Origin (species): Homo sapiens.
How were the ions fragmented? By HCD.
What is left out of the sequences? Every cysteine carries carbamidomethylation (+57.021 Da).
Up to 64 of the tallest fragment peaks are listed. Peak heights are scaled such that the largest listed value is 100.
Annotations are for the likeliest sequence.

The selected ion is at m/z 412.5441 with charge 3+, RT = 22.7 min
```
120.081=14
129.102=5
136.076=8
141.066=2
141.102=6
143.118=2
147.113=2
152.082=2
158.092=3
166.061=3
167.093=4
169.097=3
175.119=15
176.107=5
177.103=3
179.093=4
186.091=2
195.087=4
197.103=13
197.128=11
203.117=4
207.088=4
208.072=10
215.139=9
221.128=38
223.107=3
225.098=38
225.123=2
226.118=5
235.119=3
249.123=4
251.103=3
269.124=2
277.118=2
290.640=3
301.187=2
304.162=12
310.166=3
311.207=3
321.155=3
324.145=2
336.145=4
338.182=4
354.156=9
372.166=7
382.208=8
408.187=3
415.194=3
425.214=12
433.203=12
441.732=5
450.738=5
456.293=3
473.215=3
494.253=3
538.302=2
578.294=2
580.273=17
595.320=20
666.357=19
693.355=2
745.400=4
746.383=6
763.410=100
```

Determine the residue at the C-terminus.
Arginine, symbol R.

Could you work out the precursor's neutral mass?
With 1.00728 as the proton mass, (m/z − 1.00728) × 3 = 1234.610 Da.

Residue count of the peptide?
Residues: 11.

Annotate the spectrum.
175.119 (y1 +R), 338.182 (y2 +Y), 425.214 (y3 +S), 538.302 (y4 +L), 595.320 (y5 +G), 666.357 (y6 +A), 763.410 (y7 +P), 382.208 (y7 2+), 450.738 (y8 2+ +H), 494.253 (y9 2+ +S), 249.123 (b2 +TF), 473.215 (b4 +SH), 321.155 (b6 2+ +PA), 158.092 (y1-NH3), 408.187 (y3-NH3), 578.294 (y5-NH3), 745.400 (y7-H2O), 746.383 (y7-NH3), 441.732 (y8-H2O 2+), 221.128 (a2), 141.102 (internal-PA-CO), 169.097 (internal-PA), 197.103 (internal-SH-CO), 207.088 (internal-SH-H2O), 223.107 (internal-SY-CO), 225.098 (internal-SH), 226.118 (internal-PAG), 235.119 (internal-HP), 251.103 (internal-SY), 354.156 (internal-FSH-H2O), 372.166 (internal-FSH), 120.081 (imm. F), 136.076 (imm. Y)

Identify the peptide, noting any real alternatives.
1) TFSHPAGLSYR 0.99

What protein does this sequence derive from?
Integrin alpha-X (ITGAX, P20702), residues 820 to 830.